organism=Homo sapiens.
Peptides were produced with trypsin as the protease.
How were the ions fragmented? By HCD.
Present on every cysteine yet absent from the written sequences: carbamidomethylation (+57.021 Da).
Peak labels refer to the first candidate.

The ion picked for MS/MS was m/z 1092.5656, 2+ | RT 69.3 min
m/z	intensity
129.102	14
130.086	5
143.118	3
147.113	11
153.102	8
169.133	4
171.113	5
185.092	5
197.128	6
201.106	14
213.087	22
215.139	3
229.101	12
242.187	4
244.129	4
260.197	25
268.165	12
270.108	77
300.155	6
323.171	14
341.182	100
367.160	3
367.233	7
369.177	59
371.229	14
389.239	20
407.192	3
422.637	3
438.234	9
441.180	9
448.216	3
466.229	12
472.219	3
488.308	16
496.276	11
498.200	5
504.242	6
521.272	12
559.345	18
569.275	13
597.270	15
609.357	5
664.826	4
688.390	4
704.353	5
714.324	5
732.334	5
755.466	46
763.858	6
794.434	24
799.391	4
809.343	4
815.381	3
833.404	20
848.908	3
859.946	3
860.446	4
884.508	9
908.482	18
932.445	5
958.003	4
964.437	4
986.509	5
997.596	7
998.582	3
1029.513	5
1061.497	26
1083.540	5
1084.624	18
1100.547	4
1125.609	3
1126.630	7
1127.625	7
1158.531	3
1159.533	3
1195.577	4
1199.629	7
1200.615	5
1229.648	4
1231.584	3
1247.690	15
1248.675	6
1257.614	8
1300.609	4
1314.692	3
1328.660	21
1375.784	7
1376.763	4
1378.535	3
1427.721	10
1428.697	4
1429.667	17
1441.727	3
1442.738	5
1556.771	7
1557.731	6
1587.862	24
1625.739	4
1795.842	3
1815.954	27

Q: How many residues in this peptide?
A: Its length is 20 residues.

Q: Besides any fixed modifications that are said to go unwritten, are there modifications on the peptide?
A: No.

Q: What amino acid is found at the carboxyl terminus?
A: Lysine, written K.

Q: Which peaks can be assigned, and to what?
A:
| m/z | ion |
|---|---|
| 129.102 | y(1)-H2O |
| 130.086 | y(1)-NH3 |
| 143.118 | internal-VA-CO |
| 147.113 | y(1) |
| 169.133 | internal-VP-CO |
| 171.113 | internal-VA |
| 185.092 | a(2) |
| 197.128 | internal-VP |
| 201.106 | internal-PM-CO |
| 213.087 | b(2) |
| 229.101 | internal-PM |
| 242.187 | y(2)-H2O |
| 244.129 | internal-DK |
| 260.197 | y(2) |
| 268.165 | internal-PVA |
| 270.108 | b(3) |
| 300.155 | internal-AVE |
| 341.182 | a(4) |
| 367.233 | internal-PVAV |
| 369.177 | b(4) |
| 371.229 | y(3)-H2O |
| 389.239 | y(3) |
| 407.192 | internal-DKY |
| 438.234 | a(5) |
| 441.180 | internal-PMPD |
| 448.216 | b(5)-H2O |
| 466.229 | b(5) |
| 472.219 | internal-MPDK |
| 488.308 | y(4) |
| 496.276 | internal-PVAVE |
| 504.242 | internal-PDKY |
| 559.345 | y(5) |
| 569.275 | a(6) |
| 597.270 | b(6) |
| 609.357 | internal-PVAVEL |
| 688.390 | y(12)²⁺ |
| 732.334 | internal-PMPDKY |
| 755.466 | y(7) |
| 763.858 | b(14)²⁺ |
| 794.434 | y(14)²⁺ |
| 809.343 | b(8) |
| 848.908 | b(16)²⁺ |
| 884.508 | y(8) |
| 908.482 | y(16)²⁺ |
| 997.596 | y(9) |
| 1084.624 | y(10) |
| 1247.690 | y(11) |
| 1375.784 | y(12) |
| 1429.667 | b(13) |
| 1587.862 | y(14) |
| 1815.954 | y(16) |

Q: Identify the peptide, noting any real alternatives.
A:
#1 PDGVPMPDKYSLEPVAVELK (very high, 99%)

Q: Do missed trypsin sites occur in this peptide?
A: 1, namely after K9.

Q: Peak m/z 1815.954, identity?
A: At m/z 1815.954: y(16), corresponding to the last 16 residues (PMPDKYSLEPVAVELK), charge 1+.

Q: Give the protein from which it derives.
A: Phosphoglycerate kinase 1 (PGK1, P00558), residues 67 to 86.

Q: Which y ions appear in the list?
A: y1, y2, y3, y4, y5, y7, y8, y9, y10, y11, y12, y14 and y16.